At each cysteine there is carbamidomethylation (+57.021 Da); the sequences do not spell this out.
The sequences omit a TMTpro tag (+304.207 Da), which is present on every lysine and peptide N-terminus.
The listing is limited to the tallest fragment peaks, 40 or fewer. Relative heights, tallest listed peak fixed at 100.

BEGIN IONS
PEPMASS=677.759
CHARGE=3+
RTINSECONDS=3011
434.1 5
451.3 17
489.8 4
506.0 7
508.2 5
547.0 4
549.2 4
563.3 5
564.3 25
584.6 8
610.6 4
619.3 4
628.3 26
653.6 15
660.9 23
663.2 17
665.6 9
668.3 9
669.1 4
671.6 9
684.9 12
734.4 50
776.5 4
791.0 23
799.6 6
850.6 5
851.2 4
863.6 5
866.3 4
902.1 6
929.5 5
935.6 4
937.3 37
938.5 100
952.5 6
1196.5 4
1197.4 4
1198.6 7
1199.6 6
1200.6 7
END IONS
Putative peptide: EKGSSASLVLK [99%]
Backbone bonds with an ion: 8 of 10; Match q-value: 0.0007; Source protein: Solute carrier family 25 member 3 (SLC25A3, Q00325); Organism: Homo sapiens; Residues whose order the peaks leave open: G3-S5
Explained peaks: 734.4 [b9²⁺], 628.3 [b7²⁺], 564.3 [y2], 791.0 [b10²⁺], 451.3 [y1], 663.2 [y3], 684.9 [b8²⁺], 671.6 [precursor-H2O³⁺], 584.6 [b6²⁺], 799.6 [y10²⁺], 863.6 [y5], 776.5 [y4], 866.3 [b2], 549.2 [b5²⁺]

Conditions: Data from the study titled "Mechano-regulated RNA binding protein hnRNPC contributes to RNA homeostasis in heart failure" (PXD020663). Organism of origin: Homo sapiens. Proteins were proteolysed with trypsin. Fragmentation by CID; spectra measured on Orbitrap Fusion Lumos. Expect fragment mass errors of up to 0.5 m/z.